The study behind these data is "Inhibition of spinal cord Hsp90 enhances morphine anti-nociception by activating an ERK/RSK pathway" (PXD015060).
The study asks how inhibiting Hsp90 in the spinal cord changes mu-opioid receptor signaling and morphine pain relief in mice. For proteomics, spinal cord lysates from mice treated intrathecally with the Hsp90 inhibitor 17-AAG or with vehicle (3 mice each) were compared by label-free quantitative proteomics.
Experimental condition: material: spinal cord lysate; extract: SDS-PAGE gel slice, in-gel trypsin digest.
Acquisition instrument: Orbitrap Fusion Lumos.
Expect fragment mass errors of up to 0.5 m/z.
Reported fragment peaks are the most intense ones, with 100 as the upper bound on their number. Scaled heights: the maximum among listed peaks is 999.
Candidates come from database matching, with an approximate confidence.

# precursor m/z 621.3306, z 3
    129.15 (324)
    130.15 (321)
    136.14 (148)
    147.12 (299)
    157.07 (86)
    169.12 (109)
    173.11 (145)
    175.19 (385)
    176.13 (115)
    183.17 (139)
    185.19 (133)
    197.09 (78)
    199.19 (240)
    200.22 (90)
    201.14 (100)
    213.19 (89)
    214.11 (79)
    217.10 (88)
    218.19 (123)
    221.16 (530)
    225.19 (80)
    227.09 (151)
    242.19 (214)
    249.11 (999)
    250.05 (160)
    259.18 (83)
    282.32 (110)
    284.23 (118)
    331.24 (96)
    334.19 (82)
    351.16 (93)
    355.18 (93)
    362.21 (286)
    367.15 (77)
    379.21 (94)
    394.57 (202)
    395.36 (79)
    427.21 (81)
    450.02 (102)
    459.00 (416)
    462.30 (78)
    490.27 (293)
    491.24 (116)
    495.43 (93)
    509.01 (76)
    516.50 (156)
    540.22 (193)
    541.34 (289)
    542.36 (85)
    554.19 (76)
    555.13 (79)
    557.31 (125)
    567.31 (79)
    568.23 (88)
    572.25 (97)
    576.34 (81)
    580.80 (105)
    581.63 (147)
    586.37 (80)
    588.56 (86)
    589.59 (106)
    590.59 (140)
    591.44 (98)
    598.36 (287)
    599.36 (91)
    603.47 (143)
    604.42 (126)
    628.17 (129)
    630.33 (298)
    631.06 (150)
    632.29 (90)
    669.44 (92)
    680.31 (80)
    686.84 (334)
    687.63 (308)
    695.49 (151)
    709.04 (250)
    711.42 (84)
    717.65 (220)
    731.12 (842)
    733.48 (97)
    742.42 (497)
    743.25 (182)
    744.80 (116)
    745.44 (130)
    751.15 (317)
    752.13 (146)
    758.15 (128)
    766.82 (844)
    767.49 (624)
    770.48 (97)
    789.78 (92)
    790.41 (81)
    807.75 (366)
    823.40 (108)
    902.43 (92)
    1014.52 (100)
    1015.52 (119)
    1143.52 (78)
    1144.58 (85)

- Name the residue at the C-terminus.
  R = arginine.

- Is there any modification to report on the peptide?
  Affirmative: ammonia loss on the N-terminus.

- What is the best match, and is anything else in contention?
  [-17.0265]-QHLQLVEDETELLRR
Assignment confidence: 0.99

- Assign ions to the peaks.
  175.19 -> y1, 331.24 -> y2, 459.00 -> y7(2+), 516.50 -> y8(2+), 580.80 -> y9(2+), 630.33 -> y10(2+), 686.84 -> y11(2+), 751.15 -> y12(2+), 807.75 -> y13(2+), 249.11 -> b2, 362.21 -> b3, 490.27 -> b4, 766.82 -> b13(2+), 669.44 -> y5-17, 770.48 -> y6-17, 1143.52 -> y9-17, 586.37 -> b5-17, 221.16 -> a2, 334.19 -> a3, 462.30 -> a4, 491.24 -> b4 M+1

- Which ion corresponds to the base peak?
  Peak at m/z 249.11, assigned b2: the first 2 residues (QH), charge 1+.

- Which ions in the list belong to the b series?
  b2, b3, b4 and b13.

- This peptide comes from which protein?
  Microtubule cross-linking factor 3 (Mtcl3, Q6NZL0), residues 645 to 659.